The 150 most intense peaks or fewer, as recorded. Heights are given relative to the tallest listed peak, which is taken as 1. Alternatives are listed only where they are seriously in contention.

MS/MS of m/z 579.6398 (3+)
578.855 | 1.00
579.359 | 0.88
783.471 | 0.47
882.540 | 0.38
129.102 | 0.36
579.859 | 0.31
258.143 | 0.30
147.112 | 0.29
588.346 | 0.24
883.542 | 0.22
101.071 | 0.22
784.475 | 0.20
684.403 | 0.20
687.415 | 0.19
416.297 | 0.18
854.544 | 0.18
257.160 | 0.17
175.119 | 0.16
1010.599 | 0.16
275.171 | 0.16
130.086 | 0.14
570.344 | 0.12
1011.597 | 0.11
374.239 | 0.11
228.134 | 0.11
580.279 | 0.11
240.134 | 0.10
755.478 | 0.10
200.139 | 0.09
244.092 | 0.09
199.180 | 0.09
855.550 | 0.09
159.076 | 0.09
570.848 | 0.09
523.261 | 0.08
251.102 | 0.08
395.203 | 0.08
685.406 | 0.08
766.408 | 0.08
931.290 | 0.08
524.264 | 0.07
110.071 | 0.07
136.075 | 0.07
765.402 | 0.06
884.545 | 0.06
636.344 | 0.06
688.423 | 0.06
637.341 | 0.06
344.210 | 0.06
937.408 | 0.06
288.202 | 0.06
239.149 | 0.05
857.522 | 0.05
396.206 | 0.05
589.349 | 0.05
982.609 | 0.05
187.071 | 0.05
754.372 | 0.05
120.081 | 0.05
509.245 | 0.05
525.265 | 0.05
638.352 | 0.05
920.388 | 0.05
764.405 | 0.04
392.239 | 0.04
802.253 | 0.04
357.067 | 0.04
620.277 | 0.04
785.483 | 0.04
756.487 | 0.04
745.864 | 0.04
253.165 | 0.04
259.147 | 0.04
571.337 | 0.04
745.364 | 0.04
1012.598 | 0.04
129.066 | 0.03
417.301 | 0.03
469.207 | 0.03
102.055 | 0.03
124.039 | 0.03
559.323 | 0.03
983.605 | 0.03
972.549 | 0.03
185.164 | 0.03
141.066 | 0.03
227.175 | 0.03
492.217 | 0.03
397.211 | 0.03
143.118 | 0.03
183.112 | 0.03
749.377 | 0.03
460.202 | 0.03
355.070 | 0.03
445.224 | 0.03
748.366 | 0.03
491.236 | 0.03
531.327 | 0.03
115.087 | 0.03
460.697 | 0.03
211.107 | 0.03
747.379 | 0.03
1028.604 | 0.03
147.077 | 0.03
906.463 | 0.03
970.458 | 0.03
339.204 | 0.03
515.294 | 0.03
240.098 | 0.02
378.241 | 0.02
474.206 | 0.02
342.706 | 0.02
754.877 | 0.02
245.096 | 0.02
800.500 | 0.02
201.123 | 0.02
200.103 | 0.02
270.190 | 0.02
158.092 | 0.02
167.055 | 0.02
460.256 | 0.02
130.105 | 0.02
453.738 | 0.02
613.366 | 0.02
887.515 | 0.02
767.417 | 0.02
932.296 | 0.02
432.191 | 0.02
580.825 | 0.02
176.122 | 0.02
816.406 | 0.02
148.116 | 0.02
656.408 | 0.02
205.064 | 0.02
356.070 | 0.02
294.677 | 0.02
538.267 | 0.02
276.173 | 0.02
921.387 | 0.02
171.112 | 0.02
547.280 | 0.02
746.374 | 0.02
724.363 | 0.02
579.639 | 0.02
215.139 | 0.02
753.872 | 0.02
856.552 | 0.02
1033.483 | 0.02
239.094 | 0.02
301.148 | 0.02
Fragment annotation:
m/z 147.112: y1 +K
m/z 416.297: y3 +LR
m/z 531.327: y4 +N(+0.98)
m/z 588.346: y5 +G
m/z 294.677: y5 2+
m/z 687.415: y6 +V
m/z 344.210: y6 2+
m/z 800.500: y7 +L
m/z 857.522: y8 +G
m/z 972.549: y9 +D
m/z 509.245: b5
m/z 937.408: b9
m/z 469.207: b9 2+
m/z 129.102: y1-H2O
m/z 130.086: y1-NH3
m/z 200.139: y3-NH3 2+
m/z 783.471: y7-NH3
m/z 392.239: y7-NH3 2+
m/z 491.236: b5-H2O
m/z 492.217: b5-NH3
m/z 620.277: b6-NH3
m/z 432.191: b8-NH3 2+
m/z 920.388: b9-NH3
m/z 460.202: b9-H2O 2+
m/z 460.697: b9-NH3 2+
m/z 1033.483: b10-NH3
m/z 101.071: a1
m/z 158.092: a2
m/z 579.639: precursor 3+
m/z 110.071: H immonium
m/z 130.105: y1-H2O 13C
m/z 148.116: y1 13C
m/z 417.301: y3 13C
m/z 589.349: y5 13C
m/z 688.423: y6 13C
m/z 784.475: y7-NH3 13C
m/z 785.483: y7-NH3 13C2
m/z 921.387: b9-NH3 13C
Candidate: QGHSVQQDGLVGN(+0.98)LRK
Posterior probability: 99%
PTMs: deamidation on N13 | Chemical formula: C72H121N25O25 | Theoretical neutral mass: 1735.8965 Da | Matched intensity: 28% | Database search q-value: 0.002

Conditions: Protease used: trypsin. The instrument used was Q Exactive HF.